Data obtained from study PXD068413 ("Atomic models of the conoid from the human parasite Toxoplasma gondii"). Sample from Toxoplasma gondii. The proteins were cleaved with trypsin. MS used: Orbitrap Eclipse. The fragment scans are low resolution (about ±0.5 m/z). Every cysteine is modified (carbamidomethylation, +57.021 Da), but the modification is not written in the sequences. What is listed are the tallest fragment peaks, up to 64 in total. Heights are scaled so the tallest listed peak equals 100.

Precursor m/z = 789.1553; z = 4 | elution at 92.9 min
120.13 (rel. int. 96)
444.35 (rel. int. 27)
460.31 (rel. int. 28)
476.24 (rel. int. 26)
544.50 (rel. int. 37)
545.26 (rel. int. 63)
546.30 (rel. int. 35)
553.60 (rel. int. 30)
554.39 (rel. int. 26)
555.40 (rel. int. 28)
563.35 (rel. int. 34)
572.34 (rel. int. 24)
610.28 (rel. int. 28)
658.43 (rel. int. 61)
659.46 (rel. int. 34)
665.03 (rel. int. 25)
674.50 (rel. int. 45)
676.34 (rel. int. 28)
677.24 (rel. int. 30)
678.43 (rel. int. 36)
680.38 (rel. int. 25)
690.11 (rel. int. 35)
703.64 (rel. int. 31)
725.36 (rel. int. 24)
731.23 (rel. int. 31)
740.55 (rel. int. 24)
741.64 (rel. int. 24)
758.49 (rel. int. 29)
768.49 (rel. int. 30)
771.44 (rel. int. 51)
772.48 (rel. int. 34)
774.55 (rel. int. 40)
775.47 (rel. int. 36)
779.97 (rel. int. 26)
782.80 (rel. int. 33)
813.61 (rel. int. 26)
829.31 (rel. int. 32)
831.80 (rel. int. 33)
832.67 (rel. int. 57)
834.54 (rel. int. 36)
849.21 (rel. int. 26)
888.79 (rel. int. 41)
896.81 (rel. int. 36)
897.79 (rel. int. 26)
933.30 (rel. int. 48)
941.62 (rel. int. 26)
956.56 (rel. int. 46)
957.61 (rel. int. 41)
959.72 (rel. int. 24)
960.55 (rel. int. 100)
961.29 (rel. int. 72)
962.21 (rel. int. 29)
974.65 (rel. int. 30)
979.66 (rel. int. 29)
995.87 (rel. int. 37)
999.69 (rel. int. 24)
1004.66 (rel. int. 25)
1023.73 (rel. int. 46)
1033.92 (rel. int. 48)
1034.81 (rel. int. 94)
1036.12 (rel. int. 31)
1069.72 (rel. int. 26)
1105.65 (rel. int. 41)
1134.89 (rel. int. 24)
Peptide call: LGTAAASPFASLFGAEDSLEITAVGVHHAASR
Confidence: confident
Modifications: none
Error: +1.0 ppm
Intensity explained: 29%
Source protein: Uncharacterized protein (TGME49_258970, S8F418)
Organism: Toxoplasma gondii
Order not shown by the fragments: L1-S7, F9-S11, G14-A15, D17-I21, A23-V24, G25-V26, H27-R32
Ions assigned:
120.13 (rel. int. 96) = Imm-F
444.35 (rel. int. 27) = ?
460.31 (rel. int. 28) = ?
476.24 (rel. int. 26) = ?
544.50 (rel. int. 37) = ?
545.26 (rel. int. 63) = ?
546.30 (rel. int. 35) = ?
553.60 (rel. int. 30) = y11++
554.39 (rel. int. 26) = ?
555.40 (rel. int. 28) = y16+++ or b7-NH3
563.35 (rel. int. 34) = ?
572.34 (rel. int. 24) = b7
610.28 (rel. int. 28) = ?
658.43 (rel. int. 61) = ?
659.46 (rel. int. 34) = ?
665.03 (rel. int. 25) = ?
674.50 (rel. int. 45) = ?
676.34 (rel. int. 28) = ?
677.24 (rel. int. 30) = ?
678.43 (rel. int. 36) = y6
680.38 (rel. int. 25) = ?
690.11 (rel. int. 35) = y20+++
703.64 (rel. int. 31) = ?
725.36 (rel. int. 24) = ?
731.23 (rel. int. 31) = ?
740.55 (rel. int. 24) = ?
741.64 (rel. int. 24) = ?
758.49 (rel. int. 29) = ?
768.49 (rel. int. 30) = ?
771.44 (rel. int. 51) = ?
772.48 (rel. int. 34) = ?
774.55 (rel. int. 40) = ?
775.47 (rel. int. 36) = ?
779.97 (rel. int. 26) = ?
782.80 (rel. int. 33) = ?
813.61 (rel. int. 26) = ?
829.31 (rel. int. 32) = y24+++
831.80 (rel. int. 33) = y16++
832.67 (rel. int. 57) = ?
834.54 (rel. int. 36) = y8
849.21 (rel. int. 26) = ?
888.79 (rel. int. 41) = ?
896.81 (rel. int. 36) = y17++
897.79 (rel. int. 26) = ?
933.30 (rel. int. 48) = ?
941.62 (rel. int. 26) = ?
956.56 (rel. int. 46) = ?
957.61 (rel. int. 41) = ?
959.72 (rel. int. 24) = b20-H2O++
960.55 (rel. int. 100) = y19++
961.29 (rel. int. 72) = ?
962.21 (rel. int. 29) = ?
974.65 (rel. int. 30) = b11
979.66 (rel. int. 29) = ?
995.87 (rel. int. 37) = ?
999.69 (rel. int. 24) = ?
1004.66 (rel. int. 25) = y10
1023.73 (rel. int. 46) = ?
1033.92 (rel. int. 48) = y20++
1034.81 (rel. int. 94) = ?
1036.12 (rel. int. 31) = ?
1069.72 (rel. int. 26) = b12-H2O
1105.65 (rel. int. 41) = y11
1134.89 (rel. int. 24) = ?